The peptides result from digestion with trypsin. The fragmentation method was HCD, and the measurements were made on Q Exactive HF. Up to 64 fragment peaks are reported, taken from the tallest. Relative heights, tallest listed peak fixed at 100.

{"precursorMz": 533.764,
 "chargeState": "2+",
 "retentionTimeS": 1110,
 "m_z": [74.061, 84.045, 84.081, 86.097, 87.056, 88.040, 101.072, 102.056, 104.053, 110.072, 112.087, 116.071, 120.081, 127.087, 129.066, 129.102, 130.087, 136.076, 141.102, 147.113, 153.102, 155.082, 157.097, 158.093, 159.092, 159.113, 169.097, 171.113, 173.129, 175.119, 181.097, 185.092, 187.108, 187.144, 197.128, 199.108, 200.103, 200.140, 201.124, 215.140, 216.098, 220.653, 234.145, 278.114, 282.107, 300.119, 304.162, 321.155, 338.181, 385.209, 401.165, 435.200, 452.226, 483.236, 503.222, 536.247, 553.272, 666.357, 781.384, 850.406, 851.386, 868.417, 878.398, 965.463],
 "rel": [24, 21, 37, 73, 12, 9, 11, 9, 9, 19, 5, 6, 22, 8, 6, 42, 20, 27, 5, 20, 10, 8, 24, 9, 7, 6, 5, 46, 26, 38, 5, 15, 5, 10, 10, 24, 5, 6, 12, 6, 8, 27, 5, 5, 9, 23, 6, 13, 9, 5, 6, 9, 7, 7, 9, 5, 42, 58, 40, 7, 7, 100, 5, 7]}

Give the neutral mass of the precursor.
In daltons, 1065.513, from (m/z − 1.00728) × 2.

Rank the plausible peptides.
  TPSDITNYR | 0.99

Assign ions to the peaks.
868.417 is y7, 86.097 is imm(L/I), 666.357 is y5, 171.113 is a2, 553.272 is y4, 781.384 is y6, 175.119 is y1, 136.076 is imm(Y), 199.108 is b2, 157.097 is internal PS-CO, 74.061 is a1, 300.119 is internal PSD, 185.092 is internal PS, 321.155 is y2-NH3, 87.056 is imm(N), 197.128 is internal IT-H2O, 187.144 is internal IT-CO, 88.040 is imm(D), 435.200 is y3-NH3, 158.093 is y1-NH3, 282.107 is internal PSD-H2O, 338.181 is y2, 216.098 is internal TN, 483.236 is y8 2+, 965.463 is y8, 851.386 is y7-NH3, 452.226 is y3, 850.406 is y7-H2O, 401.165 is b4, 215.140 is internal IT, 112.087 is imm(R-NH3), 181.097 is b2-H2O, 278.114 is internal NY, 536.247 is y4-NH3

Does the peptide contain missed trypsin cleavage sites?
Missed cleavages: none.